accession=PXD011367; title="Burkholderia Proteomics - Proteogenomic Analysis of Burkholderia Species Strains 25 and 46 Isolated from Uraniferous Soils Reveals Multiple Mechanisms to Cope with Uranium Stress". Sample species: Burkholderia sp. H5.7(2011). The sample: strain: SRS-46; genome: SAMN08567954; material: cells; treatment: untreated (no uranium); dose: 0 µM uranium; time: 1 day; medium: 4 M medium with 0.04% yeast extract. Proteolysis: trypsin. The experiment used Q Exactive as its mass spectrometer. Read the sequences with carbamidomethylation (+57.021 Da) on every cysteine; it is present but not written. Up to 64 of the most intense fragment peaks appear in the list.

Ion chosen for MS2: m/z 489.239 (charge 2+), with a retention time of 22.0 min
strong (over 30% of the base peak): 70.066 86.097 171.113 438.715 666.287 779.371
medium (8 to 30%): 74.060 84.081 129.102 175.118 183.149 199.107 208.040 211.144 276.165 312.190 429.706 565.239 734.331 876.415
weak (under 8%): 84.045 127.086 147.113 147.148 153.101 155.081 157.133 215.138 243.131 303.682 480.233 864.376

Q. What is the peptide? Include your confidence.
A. TPLTCETR
Confidence in the match: 99%

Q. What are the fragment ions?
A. y1 +R 175.118; y2 +T 276.165; y4 +CE 565.239; y5 +T 666.287; y6 +L 779.371; y7 +P 876.415; y7 2+ 438.715; b2 +TP 199.107; b3 +L 312.190; y7-H2O 2+ 429.706; a1 74.060; a2 171.113; prec-H2O 2+ 480.233; PL-CO internal 183.149; PL internal 211.144; LT internal 215.138; immonium P 70.066; immonium E-H2O 84.045; immonium L/I 86.097

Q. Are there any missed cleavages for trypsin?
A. None.